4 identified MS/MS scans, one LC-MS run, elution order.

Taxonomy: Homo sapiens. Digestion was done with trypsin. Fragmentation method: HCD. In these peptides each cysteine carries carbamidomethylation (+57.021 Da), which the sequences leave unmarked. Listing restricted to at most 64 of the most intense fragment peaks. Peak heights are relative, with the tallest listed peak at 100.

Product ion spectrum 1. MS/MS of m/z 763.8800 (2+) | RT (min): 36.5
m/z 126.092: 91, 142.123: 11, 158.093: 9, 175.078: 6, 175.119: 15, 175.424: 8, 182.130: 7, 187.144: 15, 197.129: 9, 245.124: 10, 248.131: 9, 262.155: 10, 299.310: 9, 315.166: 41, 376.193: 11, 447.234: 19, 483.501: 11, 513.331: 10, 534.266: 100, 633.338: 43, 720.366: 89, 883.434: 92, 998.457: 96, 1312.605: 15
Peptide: (ac)-ITSGKDYSVSANSR
Certainty: 98%
Peaks accounted for:
m/z 534.266: y(5)
m/z 998.457: y(9)
m/z 883.434: y(8)
m/z 720.366: y(7)
m/z 633.338: y(6)
m/z 447.234: y(4)
m/z 175.119: y(1)
m/z 376.193: y(3)
m/z 262.155: y(2)
m/z 245.124: y(2)-NH3
m/z 158.093: y(1)-NH3

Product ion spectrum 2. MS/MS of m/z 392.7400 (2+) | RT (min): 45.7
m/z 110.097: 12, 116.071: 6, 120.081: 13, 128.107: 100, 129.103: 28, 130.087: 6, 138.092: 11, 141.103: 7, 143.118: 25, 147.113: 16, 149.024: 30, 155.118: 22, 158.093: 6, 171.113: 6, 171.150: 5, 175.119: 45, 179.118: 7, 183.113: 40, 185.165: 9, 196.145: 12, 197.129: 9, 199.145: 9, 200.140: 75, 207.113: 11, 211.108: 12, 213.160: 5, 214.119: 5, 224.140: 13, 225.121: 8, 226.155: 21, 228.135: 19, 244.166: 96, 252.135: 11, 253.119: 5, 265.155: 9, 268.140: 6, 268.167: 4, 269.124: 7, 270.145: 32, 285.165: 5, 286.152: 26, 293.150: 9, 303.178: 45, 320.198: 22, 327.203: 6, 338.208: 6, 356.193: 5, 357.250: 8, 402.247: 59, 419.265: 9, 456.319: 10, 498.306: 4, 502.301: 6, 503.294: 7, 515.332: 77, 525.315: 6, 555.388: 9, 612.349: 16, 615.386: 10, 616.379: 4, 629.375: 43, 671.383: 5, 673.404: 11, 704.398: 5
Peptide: (ac)-LNLVQR
Certainty: 99%
Peaks accounted for:
m/z 128.107: a(1)
m/z 515.332: y(4)
m/z 402.247: y(3)
m/z 175.119: y(1)
m/z 303.178: y(2)
m/z 629.375: y(5)
m/z 270.145: b(2)
m/z 286.152: y(2)-NH3
m/z 612.349: y(5)-NH3
m/z 252.135: b(2)-H2O
m/z 327.203: internal NLV
m/z 158.093: y(1)-NH3
m/z 253.119: b(2)-NH3
m/z 285.165: y(2)-H2O
m/z 498.306: y(4)-NH3

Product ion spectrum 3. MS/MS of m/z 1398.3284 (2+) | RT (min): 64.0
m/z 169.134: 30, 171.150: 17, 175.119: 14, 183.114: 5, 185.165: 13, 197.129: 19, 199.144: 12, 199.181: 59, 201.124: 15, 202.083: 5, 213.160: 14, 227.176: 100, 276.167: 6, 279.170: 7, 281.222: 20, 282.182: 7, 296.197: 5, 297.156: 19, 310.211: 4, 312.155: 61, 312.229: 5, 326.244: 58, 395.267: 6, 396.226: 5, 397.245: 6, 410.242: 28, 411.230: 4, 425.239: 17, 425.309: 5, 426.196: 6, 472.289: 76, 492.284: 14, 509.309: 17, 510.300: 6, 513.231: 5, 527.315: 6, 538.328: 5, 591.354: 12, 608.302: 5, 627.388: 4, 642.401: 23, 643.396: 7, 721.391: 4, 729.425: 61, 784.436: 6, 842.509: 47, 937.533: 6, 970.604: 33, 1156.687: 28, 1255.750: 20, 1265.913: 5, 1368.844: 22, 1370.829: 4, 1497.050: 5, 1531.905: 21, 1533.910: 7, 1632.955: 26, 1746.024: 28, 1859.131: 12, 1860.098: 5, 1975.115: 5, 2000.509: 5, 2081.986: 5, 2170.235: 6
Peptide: ILVVSNPVDILTYIVWKISGLPVTR
Certainty: 99%
Peaks accounted for:
m/z 227.176: b(2)
m/z 472.289: y(4)
m/z 312.155: internal PVD
m/z 729.425: y(7)
m/z 199.181: a(2)
m/z 326.244: b(3)
m/z 842.509: y(8)
m/z 970.604: y(9)
m/z 169.134: internal PV-CO
m/z 1746.024: y(15)
m/z 1156.687: y(10)
m/z 1632.955: y(14)
m/z 642.401: y(6)
m/z 1368.844: y(12)
m/z 1531.905: y(13)
m/z 1255.750: y(11)
m/z 197.129: internal PV
m/z 425.239: internal PVDI
m/z 171.150: internal VV-CO
m/z 201.124: internal IS
m/z 175.119: y(1)
m/z 213.160: internal LV
m/z 185.165: internal LV-CO
m/z 199.144: internal VV
m/z 1859.131: y(16)
m/z 426.196: internal NPVD
m/z 937.533: b(9)
m/z 2170.235: y(19)
m/z 276.167: y(2)
m/z 425.309: b(4)
m/z 202.083: internal SN
m/z 312.229: internal LVV
m/z 183.114: internal IS-H2O
m/z 538.328: internal PVDIL
m/z 310.211: internal LPV

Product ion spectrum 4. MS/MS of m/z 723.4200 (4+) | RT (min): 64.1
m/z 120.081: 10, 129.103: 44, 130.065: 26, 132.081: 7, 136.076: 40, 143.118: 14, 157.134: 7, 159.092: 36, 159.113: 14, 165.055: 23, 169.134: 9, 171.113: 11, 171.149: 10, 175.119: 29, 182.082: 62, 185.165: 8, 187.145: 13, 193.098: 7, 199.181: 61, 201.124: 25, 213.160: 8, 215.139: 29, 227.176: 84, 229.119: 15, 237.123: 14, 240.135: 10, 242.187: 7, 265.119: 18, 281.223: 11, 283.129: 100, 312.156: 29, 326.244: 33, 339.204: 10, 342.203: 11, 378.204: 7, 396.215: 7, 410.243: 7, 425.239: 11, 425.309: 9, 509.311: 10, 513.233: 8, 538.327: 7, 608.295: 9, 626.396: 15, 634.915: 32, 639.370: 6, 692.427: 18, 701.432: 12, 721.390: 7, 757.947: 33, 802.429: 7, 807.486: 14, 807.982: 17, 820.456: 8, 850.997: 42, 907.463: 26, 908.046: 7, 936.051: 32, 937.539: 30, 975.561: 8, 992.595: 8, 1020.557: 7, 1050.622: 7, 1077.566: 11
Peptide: LKGYTSWAIGLSVMDLVGSILKNLRR
Certainty: 90%
Peaks accounted for:
m/z 850.997: y(15)^2
m/z 136.076: imm. Y
m/z 159.092: imm. W
m/z 757.947: y(13)^2
m/z 936.051: y(17)^2
m/z 634.915: y(11)^2
m/z 175.119: y(1)
m/z 907.463: b(8)
m/z 692.427: y(12)^2
m/z 807.982: y(14)^2+i
m/z 626.396: y(11)-NH3^2
m/z 807.486: y(14)^2
m/z 1077.566: b(10)
m/z 992.595: y(18)^2
m/z 242.187: b(2)
m/z 1020.557: b(9)